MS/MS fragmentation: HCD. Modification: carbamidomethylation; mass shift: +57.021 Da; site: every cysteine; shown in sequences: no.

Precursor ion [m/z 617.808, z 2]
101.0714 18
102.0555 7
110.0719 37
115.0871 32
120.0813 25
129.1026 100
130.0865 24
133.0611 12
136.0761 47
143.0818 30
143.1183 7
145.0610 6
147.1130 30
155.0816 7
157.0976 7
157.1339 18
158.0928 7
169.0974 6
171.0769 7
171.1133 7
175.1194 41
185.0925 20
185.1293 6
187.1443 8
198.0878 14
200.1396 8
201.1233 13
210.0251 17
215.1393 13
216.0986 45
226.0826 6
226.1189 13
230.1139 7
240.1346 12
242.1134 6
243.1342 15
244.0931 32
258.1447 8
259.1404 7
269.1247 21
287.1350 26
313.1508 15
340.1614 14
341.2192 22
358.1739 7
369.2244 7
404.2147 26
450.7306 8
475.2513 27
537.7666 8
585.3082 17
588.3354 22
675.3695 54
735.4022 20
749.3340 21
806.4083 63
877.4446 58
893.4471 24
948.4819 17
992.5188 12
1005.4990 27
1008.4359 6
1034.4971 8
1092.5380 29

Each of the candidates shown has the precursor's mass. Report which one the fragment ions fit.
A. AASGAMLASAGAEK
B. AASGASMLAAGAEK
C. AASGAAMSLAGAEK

C

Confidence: firm, 99%
Marked peaks: y1-H2O at 129.1026; y8 at 806.4083; y9 at 877.4446; y7 at 675.3695; internal ASG at 216.0986; a2 at 115.0871; b2 at 143.0818; y1 at 147.1130; y12 at 1092.5380; y11 at 1005.4990; y5 at 475.2513; b4 at 287.1350; y4 at 404.2147; y1-NH3 at 130.0865; y6 at 588.3354; b4-H2O at 269.1247; internal LA-CO at 157.1339; y10 at 948.4819; internal ASG-H2O at 198.0878; b5-H2O at 340.1614; internal SL at 201.1233; y2-H2O at 258.1447; y12-H2O^2 at 537.7666; b3 at 230.1139; b5 at 358.1739; immonium E at 102.0555; a4 at 259.1404; internal LA at 185.1293; internal SG at 145.0610